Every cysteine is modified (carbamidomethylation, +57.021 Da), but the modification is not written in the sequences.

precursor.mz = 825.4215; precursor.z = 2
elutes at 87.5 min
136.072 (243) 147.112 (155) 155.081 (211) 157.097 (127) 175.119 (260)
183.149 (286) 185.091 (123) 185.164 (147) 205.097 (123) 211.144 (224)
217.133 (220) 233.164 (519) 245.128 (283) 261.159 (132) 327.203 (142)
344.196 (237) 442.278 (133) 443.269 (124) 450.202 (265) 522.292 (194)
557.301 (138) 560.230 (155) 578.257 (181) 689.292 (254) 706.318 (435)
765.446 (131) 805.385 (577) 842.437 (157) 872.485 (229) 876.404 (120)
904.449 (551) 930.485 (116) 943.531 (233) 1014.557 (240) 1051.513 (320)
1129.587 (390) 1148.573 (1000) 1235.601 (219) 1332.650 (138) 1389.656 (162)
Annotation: 1148.573 -> y10, 805.385 -> y7, 904.449 -> y8, 233.164 -> a2, 706.318 -> y6, 1051.513 -> y9, 245.128 -> PF internal, 450.202 -> y4, 689.292 -> y6-NH3, 344.196 -> PFV internal, 217.133 -> PF-CO internal, 1235.601 -> y11, 155.081 -> GP internal, 578.257 -> y5, 1389.656 -> y13, 147.112 -> y1, 327.203 -> VVQ internal, 1332.650 -> y12, 261.159 -> b2, 157.097 -> PS-CO internal, 185.091 -> PS internal
Hits: {"FIGPSPFVVQQMGDK": "confident"}
Formula: C76H116N18O21S
Error: +0.1 ppm
Intensity explained: 63%
Source protein: Biotin carboxylation domain-containing protein (g.39768, A0A1B6FNR2)
Residues: 154-168

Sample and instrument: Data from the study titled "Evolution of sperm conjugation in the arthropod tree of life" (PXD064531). Proteins were subjected to digestion with trypsin. The instrument was Orbitrap Fusion Lumos.